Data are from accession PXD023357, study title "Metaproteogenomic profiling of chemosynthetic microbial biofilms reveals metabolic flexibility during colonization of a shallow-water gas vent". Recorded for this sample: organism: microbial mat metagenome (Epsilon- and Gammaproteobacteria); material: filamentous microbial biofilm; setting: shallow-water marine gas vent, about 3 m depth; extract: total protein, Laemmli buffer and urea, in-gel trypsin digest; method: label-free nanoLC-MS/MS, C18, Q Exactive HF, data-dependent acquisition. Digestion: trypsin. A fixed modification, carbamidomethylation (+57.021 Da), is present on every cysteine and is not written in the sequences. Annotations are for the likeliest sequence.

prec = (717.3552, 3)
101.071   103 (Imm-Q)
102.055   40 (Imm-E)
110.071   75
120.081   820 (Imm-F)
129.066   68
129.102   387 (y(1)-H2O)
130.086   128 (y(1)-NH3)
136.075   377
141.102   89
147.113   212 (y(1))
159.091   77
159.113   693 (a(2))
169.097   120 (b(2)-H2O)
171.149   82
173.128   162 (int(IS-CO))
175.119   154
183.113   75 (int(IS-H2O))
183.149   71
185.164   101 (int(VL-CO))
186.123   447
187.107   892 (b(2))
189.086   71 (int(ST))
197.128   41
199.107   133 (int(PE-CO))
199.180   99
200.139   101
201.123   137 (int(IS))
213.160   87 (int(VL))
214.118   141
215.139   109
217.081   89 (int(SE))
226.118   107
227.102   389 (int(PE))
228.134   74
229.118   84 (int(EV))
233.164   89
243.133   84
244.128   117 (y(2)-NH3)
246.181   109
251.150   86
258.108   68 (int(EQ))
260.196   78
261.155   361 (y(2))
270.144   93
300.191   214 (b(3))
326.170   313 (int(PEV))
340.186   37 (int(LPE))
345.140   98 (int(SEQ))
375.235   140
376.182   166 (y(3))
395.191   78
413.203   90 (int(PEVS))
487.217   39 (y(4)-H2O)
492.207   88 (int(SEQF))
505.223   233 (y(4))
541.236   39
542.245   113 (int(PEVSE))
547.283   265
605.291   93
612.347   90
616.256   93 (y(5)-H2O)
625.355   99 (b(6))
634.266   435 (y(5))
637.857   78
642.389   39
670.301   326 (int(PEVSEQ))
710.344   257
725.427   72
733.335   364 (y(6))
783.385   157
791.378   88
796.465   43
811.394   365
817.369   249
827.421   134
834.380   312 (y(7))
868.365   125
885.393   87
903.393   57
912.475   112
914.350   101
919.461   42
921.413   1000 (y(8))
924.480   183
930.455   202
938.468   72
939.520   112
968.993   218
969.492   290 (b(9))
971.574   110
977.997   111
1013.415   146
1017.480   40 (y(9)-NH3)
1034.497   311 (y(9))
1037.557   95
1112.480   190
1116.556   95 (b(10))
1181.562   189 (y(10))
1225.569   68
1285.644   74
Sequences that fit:
* SVLPEVSEQFISTVEEDNK - 99%
Chemical formula: C93H148N22O36
Theoretical neutral mass: 2149.0427 Da
Intensity explained: 60%
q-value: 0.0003
Precursor neutral mass: 2149.044 Da
Stretches of unproven order: S1-V2, P4-V6, S7-Q9